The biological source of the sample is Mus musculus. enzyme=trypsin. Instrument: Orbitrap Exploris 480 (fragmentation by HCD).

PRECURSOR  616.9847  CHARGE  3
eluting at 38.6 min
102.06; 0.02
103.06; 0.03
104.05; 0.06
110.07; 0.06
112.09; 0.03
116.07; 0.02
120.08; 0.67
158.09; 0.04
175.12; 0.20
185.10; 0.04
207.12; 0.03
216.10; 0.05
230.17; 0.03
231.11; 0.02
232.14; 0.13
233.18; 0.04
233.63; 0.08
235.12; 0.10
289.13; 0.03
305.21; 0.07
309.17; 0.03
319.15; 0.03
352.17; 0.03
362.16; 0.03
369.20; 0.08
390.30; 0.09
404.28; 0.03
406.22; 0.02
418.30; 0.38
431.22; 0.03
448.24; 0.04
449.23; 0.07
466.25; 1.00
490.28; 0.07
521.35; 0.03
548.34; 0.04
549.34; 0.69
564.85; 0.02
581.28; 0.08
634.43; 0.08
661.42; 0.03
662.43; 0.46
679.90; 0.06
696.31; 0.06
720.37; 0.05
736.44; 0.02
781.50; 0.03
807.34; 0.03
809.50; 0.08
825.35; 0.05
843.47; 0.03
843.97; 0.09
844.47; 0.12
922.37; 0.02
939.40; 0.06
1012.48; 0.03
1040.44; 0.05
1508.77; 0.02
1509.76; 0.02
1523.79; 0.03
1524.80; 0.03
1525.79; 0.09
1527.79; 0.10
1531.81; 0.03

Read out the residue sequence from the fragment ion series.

Since the precursor at m/z 616.9847 has charge 3+, its neutral mass is 1847.932 Da.

y ions in order from the C-terminus, measured from water plus a proton (19.018):
y1 175.12: +156.10 = R
y2 232.14: +57.02 = G
y3 369.20: +137.06 = H
y4 466.25: +97.05 = P
y5 581.28: +115.03 = D
y6 696.31: +115.03 = D
y7 825.35: +129.04 = E
y8 939.40: +114.05 = N
y9 1040.44: +101.04 = T
MH+ exceeds the last y ion by 808.50, corresponding to a gap, not read here

b series, N-terminal end first, starting from the mass of a proton (1.007):
b1 418.30: +417.29 = L/I with the terminal +304.21
b2 549.34: +131.04 = M
b3 662.43: +113.09 = L/I
b4 809.50: +147.07 = F

Match: (+304.21)-IMLFTNEDDPHGR, calculated mass 1847.916 Da. The ladders do not distinguish L from I.

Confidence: 0.99
Interpreted peaks: y1 (175.12) | y2 (232.14) | y3 (369.20) | y3 2+ (185.10) | y4 (466.25) | y4 2+ (233.63) | y5 (581.28) | y6 (696.31) | y7 (825.35) | y8 (939.40) | y9 (1040.44) | b1 (418.30) | b2 (549.34) | b3 (662.43) | b4 (809.50) | y1-NH3 (158.09) | y3-NH3 (352.17) | y4-H2O (448.24) | y4-NH3 (449.23) | y7-H2O (807.34) | y8-NH3 (922.37) | a1 (390.30) | a2 (521.35) | a3 (634.43) | a4 (781.50) | int PH-CO (207.12) | int TN (216.10) | int PH (235.12) | immonium E (102.06) | immonium M (104.05) | immonium H (110.07) | immonium R-NH3 (112.09) | immonium F (120.08) | intact tag (305.21)